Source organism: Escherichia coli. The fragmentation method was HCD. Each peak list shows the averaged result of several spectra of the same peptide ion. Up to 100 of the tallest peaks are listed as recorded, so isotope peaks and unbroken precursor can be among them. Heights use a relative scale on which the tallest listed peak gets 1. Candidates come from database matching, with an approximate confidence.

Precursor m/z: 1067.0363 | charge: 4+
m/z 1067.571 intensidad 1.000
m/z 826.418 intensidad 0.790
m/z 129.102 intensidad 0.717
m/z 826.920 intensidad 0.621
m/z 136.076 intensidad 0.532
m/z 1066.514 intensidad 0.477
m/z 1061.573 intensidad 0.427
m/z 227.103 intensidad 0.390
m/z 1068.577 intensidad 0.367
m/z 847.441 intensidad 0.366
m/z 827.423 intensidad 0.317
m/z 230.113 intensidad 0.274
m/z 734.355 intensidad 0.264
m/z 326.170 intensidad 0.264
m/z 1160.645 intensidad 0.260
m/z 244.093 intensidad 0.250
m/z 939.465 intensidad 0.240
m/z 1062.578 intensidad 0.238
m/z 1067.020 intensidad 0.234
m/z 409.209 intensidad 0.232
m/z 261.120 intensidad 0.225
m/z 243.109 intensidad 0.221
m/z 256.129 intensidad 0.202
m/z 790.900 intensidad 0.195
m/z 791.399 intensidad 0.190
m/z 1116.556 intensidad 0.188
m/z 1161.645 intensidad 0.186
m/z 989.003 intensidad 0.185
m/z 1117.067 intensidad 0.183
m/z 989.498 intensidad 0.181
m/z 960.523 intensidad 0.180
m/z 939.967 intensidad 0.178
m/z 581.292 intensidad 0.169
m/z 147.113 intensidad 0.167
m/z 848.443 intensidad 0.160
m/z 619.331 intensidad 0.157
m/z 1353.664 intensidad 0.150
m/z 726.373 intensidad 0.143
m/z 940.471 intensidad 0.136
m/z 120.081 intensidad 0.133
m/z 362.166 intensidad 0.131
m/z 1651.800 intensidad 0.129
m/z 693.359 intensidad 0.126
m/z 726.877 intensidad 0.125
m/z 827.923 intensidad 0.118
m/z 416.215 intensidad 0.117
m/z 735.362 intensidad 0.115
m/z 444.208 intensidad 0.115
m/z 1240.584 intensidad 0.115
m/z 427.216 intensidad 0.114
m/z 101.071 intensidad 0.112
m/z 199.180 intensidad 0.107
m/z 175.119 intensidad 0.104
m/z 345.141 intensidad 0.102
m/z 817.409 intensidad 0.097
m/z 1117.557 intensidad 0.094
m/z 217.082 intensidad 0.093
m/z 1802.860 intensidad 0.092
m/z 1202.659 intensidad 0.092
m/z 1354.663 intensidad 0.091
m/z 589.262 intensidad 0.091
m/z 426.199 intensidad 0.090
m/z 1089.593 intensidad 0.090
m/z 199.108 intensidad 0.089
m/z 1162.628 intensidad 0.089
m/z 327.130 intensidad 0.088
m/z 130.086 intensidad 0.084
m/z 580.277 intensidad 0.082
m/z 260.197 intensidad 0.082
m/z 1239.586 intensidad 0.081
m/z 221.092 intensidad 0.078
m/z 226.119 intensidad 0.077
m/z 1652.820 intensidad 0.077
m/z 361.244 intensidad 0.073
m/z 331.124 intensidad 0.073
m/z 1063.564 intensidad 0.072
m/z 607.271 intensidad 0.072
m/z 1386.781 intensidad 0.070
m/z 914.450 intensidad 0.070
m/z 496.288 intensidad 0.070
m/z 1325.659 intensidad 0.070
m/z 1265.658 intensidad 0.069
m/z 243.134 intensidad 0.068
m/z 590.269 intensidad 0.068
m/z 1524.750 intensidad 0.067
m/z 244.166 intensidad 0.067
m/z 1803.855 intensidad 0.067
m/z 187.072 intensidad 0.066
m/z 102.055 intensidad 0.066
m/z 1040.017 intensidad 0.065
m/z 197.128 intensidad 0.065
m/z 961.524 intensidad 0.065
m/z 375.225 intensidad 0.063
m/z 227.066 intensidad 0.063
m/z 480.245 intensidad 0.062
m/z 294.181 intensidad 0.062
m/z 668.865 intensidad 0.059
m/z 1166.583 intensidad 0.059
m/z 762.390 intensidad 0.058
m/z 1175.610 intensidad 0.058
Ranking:
1) GAKPAAKPQETSVADEAPEVTATVISYDN(+0.98)YVTILDEETLK (confidence 0.99)
Intensity explained: 57%; Bonds covered: 17 of 39; Protein: DNA polymerase I (polA, P00582); Protein's organism: Escherichia coli
Annotation:
| m/z | ion |
|---|---|
| 147.113 | y(1) +K |
| 260.197 | y(2) +L |
| 361.244 | y(3) +T |
| 619.331 | y(5) +EE |
| 734.355 | y(6) +D |
| 847.441 | y(7) +L |
| 960.523 | y(8) +I |
| 1061.573 | y(9) +T |
| 1160.645 | y(10) +V |
| 496.288 | b(6) |
| 668.865 | b(14)^2 |
| 726.373 | b(15)^2 +D |
| 790.900 | b(16)^2 +E |
| 826.418 | b(17)^2 +A |
| 939.465 | b(19)^2 +PE |
| 989.003 | b(20)^2 +V |
| 693.359 | b(21)^3 +T |
| 129.102 | y(1)-H2O |
| 130.086 | y(1)-NH3 |
| 120.081 | b(3)-H2O^2 |
| 817.409 | b(17)-H2O^2 |
| 1116.556 | b(23)-H2O^2 |
| 101.071 | a(2) |
| 187.072 | AD internal |
| 199.108 | PE-CO internal |
| 226.119 | PQ internal |
| 227.103 | PE internal |
| 326.170 | PEV internal |
| 427.216 | PEVT internal |
| 102.055 | imm. E |
| 136.076 | imm. Y |
| 726.877 | b(15)^2 M+1 |
| 735.362 | y(6) M+1 |
| 791.399 | b(16)^2 M+1 |
| 826.920 | b(17)^2 M+1 |
| 827.423 | b(17)^2 M+2 |
| 827.923 | b(17)^2 M+3 |
| 848.443 | y(7) M+1 |
| 939.967 | b(19)^2 M+1 |
| 940.471 | b(19)^2 M+2 |
| 961.524 | y(8) M+1 |
| 989.498 | b(20)^2 M+1 |
| 1062.578 | y(9) M+1 |
| 1117.067 | b(23)-H2O^2 M+1 |
| 1117.557 | b(23)-H2O^2 M+2 |
| 1161.645 | y(10) M+1 |